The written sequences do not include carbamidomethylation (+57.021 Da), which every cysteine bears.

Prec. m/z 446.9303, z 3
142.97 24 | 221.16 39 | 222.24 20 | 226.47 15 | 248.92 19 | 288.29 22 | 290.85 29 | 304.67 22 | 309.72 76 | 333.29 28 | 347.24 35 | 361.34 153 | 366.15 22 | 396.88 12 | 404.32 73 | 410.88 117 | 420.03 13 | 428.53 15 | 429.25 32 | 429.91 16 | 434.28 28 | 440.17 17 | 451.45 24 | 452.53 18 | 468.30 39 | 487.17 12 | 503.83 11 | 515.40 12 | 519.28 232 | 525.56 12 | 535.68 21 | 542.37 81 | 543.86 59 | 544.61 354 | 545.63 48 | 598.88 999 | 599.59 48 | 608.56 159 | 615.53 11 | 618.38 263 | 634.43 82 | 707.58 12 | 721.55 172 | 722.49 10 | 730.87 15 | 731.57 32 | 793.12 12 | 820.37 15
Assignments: 333.29 = y3 | 404.32 = y4 | 519.28 = y5 | 618.38 = y6 | 309.72 = y6(2+) | 731.57 = y7 | 366.15 = y7(2+) | 542.37 = y10(2+) | 598.88 = y11(2+) | 634.43 = y12(2+) | 608.56 = b6 | 721.55 = b7 | 361.34 = b7(2+) | 410.88 = b8(2+) | 468.30 = b9(2+) | 722.49 = b7+i
Peptide: AAIRPVLVDAGEK
Confidence: near certain
Elemental formula: C59H103N17O18 | Monoisotopic mass: 1337.7667 Da | Precursor error: +1.8 ppm | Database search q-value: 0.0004 | Observed mass: 1337.769 Da | Termini: one end was not made by the enzyme

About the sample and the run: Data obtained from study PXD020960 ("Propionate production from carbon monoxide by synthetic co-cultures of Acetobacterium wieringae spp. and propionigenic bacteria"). Species listed for the study: Acetobacterium wieringae and Anaerotignum neopropionicum DSM 3847. Sample details: strain: Acetobacterium wieringae strain JM + Anaerotignum neopropionicum DSM 3847; material: cell pellet; treatment: carbon monoxide with 20 mM acetate; medium: basal medium with 1 mM formate, 0.1 g/L yeast extract, 20 mM acetate, CO/N2/CO2 (50:30:20) headspace; time: day 4; extract: SDS lysate, in-gel trypsin digest; fraction: gel slice 1. The sample was digested using trypsin. Note that the data were acquired on LTQ Orbitrap with CID fragmentation. Fragment tolerance: 0.5 m/z.